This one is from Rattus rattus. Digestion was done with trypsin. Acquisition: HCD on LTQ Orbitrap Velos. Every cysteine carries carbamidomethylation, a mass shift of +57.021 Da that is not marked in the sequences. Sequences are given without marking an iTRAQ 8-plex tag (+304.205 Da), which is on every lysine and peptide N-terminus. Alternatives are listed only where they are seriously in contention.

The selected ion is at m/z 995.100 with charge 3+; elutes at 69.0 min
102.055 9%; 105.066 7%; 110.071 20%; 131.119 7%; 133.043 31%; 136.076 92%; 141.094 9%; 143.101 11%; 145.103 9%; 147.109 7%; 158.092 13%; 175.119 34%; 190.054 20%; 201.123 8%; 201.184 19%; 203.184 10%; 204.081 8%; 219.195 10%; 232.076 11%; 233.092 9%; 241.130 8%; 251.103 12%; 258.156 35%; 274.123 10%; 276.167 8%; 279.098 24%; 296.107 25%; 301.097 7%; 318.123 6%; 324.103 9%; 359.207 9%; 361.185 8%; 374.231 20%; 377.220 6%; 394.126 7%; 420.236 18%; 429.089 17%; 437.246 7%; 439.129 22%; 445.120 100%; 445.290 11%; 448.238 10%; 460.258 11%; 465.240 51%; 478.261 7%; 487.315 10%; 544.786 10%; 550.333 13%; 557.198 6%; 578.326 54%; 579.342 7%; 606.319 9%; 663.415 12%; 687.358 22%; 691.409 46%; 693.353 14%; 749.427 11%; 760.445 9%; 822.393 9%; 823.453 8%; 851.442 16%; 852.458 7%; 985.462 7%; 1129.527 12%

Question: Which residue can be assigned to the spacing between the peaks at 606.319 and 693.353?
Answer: Taking the difference yields 87.034, in agreement with serine (S), residue mass 87.032.

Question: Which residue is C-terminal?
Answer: Residue: arginine (R).

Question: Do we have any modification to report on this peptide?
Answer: No, none to report.

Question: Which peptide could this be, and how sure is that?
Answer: CLICYDYDLCASCYESGATTTR [99%]

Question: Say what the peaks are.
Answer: 175.119 [y1] | 276.167 [y2] | 478.261 [y4] | 606.319 [y6] | 693.353 [y7] | 822.393 [y8] | 985.462 [y9] | 465.240 [b1] | 578.326 [b2] | 691.409 [b3] | 851.442 [b4] | 1129.527 [b6] | 158.092 [y1-NH3] | 258.156 [y2-H2O] | 359.207 [y3-H2O] | 460.258 [y4-H2O] | 437.246 [a1] | 550.333 [a2] | 663.415 [a3] | 823.453 [a4] | 204.081 [int. CA-CO] | 232.076 [int. CA] | 251.103 [int. YD-CO] | 274.123 [int. IC] | 279.098 [int. YD] | 296.107 [int. CY-CO] | 324.103 [int. CY] | 394.126 [int. DYD] | 439.129 [int. CYD] | 102.055 [Imm-E] | 133.043 [Imm-C(cam)] | 136.076 [Imm-Y] | 852.458 [b4 M+1]

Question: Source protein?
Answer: E3 ubiquitin-protein ligase KCMF1 (Kcmf1, A0A0G2JX46, Rattus norvegicus), residues 25 to 46.

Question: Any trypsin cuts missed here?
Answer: No missed sites.

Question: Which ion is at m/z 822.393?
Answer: Ion: y8. m/z: 822.393. Corresponds to the last 8 residues (ESGATTTR), charge 1+.